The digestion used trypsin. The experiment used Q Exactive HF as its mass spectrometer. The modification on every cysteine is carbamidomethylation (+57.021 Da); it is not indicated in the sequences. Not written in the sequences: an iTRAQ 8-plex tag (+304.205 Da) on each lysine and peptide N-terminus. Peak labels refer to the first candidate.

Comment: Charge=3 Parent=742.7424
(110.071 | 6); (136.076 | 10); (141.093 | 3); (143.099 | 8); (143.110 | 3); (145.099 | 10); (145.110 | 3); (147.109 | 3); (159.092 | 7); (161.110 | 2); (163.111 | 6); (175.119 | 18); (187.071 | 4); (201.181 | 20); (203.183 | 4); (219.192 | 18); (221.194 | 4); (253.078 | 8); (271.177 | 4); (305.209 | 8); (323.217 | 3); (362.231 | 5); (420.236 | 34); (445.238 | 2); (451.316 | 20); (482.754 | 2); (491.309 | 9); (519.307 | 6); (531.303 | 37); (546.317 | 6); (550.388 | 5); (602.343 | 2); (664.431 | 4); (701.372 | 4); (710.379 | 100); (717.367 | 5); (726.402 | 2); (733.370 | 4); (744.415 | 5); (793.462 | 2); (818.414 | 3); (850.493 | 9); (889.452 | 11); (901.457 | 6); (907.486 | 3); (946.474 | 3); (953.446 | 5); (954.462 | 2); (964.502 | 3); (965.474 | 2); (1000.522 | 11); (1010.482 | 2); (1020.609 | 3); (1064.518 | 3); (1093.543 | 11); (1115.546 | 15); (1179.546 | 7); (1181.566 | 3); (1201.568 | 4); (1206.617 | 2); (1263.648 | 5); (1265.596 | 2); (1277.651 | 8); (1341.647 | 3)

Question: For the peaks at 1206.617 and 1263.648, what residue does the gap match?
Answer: Delta = 57.031; match: glycine (G) (residue mass 57.021).

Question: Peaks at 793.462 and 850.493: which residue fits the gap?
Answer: Delta = 57.031; match: glycine (G) (residue mass 57.021).

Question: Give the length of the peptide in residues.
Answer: Residues: 16.

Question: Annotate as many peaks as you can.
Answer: y1 +K 451.316; y2 +V 550.388; y3 +N 664.431; y4 +E 793.462; y5 +G 850.493; y7 +GL 1020.609; b1 +G 362.231; b3 +PS 546.317; b5 +PT 744.415; b6 +Y 907.486; b7 +G 964.502; b8 +E 1093.543; b9 +L 1206.617; b10 +G 1263.648; b5-H2O 726.402; imm. Y 136.076; tag ion 305.209

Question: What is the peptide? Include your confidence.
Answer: GPSPTYGELGLGENVK
Est. probability: 0.99
Runners-up: n/a